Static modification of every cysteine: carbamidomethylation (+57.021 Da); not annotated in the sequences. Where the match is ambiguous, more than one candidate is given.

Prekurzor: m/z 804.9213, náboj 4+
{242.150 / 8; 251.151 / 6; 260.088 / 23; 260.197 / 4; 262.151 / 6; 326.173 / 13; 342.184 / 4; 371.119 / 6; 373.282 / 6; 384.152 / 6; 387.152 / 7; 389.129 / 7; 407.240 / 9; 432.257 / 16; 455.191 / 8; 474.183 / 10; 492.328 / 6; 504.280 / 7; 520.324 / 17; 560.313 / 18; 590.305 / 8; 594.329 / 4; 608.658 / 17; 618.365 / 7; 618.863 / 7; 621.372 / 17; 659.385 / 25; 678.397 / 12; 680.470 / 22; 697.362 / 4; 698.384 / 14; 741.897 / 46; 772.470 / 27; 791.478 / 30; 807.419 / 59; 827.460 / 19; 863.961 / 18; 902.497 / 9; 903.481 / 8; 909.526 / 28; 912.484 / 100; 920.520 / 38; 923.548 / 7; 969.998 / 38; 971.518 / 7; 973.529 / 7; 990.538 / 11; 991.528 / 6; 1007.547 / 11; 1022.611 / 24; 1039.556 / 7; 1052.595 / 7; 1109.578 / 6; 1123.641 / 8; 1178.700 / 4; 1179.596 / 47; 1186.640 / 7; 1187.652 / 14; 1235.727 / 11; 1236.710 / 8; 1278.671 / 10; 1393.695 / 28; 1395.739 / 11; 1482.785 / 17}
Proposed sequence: GVIHLTGLESGDVDPLMSCGGVLHLVQGLSR, probability 0.99
Mods: only the fixed ones; Molecular formula: C138H230N40O44S2; Monoisotopic mass: 3215.6431 Da; Mass error: +4.0 ppm; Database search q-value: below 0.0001; From protein: Polyketide synthase type I (MXAN_4526, Q1D3S9); Species: Myxococcus xanthus; Precursor neutral mass: 3215.656 Da
Peak identities: {"int(IH)": 251.151, "int(SGD)": 260.088, "y2": 262.151, "int(DPL)": 326.173, "int(PLM)": 342.184, "int(GDVD)": 387.152, "int(ESGD)": 389.129, "b4": 407.240, "y4": 432.257, "a5": 492.328, "b10++": 504.280, "b5": 520.324, "y5": 560.313, "b12++": 590.305, "y17+++": 608.658, "y12++": 618.365, "y12++ isotope": 618.863, "b6": 621.372, "y6": 659.385, "b7": 678.397, "y13++": 698.384, "y14++": 741.897, "y7": 772.470, "b8": 791.478, "y15++": 807.419, "y16++": 863.961, "y17-H2O++": 903.481, "y8": 909.526, "y17++": 912.484, "b9": 920.520, "y18++": 969.998, "b10": 1007.547, "y9": 1022.611, "y11": 1178.700, "b12": 1179.596, "y12": 1235.727, "b13": 1278.671, "b14": 1393.695, "y14": 1482.785}
Probably mixed in: ESQGALIVDLTYAENEPPILLK, charge 3, m/z 805.10; its peaks: y2 260.197, y3 373.282, y6 680.470, y9 1052.595, y10 1123.641

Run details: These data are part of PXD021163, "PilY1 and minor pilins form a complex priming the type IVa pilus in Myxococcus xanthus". This sample is of Myxococcus xanthus DK 1622 origin. The peptides result from digestion with trypsin. Analysis was carried out on Q Exactive.